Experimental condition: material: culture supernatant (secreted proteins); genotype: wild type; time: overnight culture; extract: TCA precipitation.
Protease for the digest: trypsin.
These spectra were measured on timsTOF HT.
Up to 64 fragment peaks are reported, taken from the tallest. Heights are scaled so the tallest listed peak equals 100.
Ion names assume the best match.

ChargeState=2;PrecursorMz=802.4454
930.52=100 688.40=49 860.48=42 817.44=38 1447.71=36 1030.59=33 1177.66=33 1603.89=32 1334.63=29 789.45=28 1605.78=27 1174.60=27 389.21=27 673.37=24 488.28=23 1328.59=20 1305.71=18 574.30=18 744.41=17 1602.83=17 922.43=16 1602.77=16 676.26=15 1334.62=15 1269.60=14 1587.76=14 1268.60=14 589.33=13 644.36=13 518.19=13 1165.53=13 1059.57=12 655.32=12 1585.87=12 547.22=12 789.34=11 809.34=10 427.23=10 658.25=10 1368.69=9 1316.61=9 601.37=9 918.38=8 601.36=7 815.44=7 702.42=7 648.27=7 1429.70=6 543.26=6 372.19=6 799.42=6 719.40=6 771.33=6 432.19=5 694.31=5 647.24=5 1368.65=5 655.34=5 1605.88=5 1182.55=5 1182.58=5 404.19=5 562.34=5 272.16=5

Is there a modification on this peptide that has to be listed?
None to report.

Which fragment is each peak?
  589.33 y6
  702.42 y7
  789.45 y8
  860.48 y9
  1030.59 y11
  1177.66 y12
  1305.71 y13
  427.23 b5
  574.30 b6
  673.37 b7
  744.41 b8
  815.44 b9
  644.36 y13-H2O(2+)
  1603.89 p
  272.16 int(ASI)
  372.19 int(NSGL)
  488.28 int(LQFV)

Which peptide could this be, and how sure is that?
1. GAGLQFVAASIANSGLK [99%]

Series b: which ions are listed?
b5, b6, b7, b8 and b9.

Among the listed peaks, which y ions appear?
y6, y7, y8, y9, y11, y12 and y13.